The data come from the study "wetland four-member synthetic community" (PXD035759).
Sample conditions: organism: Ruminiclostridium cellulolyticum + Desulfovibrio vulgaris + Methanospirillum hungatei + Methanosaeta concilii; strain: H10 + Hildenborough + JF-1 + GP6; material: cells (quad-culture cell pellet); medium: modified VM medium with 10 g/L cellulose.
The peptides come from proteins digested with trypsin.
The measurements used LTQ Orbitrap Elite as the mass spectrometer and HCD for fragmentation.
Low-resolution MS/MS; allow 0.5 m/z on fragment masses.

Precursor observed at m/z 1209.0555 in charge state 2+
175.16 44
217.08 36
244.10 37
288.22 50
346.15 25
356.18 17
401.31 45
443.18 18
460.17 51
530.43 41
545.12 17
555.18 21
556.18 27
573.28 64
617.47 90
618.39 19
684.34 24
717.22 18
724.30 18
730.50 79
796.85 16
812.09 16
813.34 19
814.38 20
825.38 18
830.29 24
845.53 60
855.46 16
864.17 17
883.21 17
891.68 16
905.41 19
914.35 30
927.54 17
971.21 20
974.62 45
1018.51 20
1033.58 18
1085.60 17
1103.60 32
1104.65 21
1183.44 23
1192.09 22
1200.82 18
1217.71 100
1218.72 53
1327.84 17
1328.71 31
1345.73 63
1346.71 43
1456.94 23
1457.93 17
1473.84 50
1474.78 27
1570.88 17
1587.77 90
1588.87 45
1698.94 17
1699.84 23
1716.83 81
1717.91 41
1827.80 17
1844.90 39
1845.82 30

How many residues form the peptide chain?
A total of 20 residues.

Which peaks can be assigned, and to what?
[(175.16, "y1 +R"), (288.22, "y2 +L"), (401.31, "y3 +I"), (530.43, "y4 +E"), (617.47, "y5 +S"), (730.50, "y6 +L"), (845.53, "y7 +D"), (974.62, "y8 +E"), (1103.60, "y9 +E"), (1217.71, "y10 +N"), (1345.73, "y11 +Q"), (1473.84, "y12 +Q"), (1587.77, "y13 +N"), (1716.83, "y14 +E"), (1844.90, "y15 +Q"), (217.08, "b2 +SE"), (346.15, "b3 +E"), (460.17, "b4 +N"), (573.28, "b5 +L"), (830.29, "b7 +QE"), (1085.60, "y9-H2O"), (1328.71, "y11-NH3"), (1699.84, "y14-NH3"), (1827.80, "y15-NH3"), (443.18, "b4-NH3"), (555.18, "b5-H2O"), (556.18, "b5-NH3"), (684.34, "b6-NH3"), (813.34, "b7-NH3"), (927.54, "b8-NH3"), (1183.44, "b10-NH3"), (618.39, "y5 13C"), (1104.65, "y9 13C"), (1218.72, "y10 13C"), (1346.71, "y11 13C"), (1474.78, "y12 13C"), (1588.87, "y13 13C"), (1717.91, "y14 13C"), (1845.82, "y15 13C")]

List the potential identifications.
SEENLQENQQNEEDLSEILR
Est. probability: 0.99
Alternatives: none close

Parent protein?
Lysine--tRNA ligase (lysS, B8I5W4, Ruminiclostridium cellulolyticum), residues 2 to 21.

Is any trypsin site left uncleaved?
No missed sites.

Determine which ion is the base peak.
m/z 1217.71 is identified as y10, representing the last 10 residues (NEEDLSEILR), charge 1+.

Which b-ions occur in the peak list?
b2, b3, b4, b5 and b7.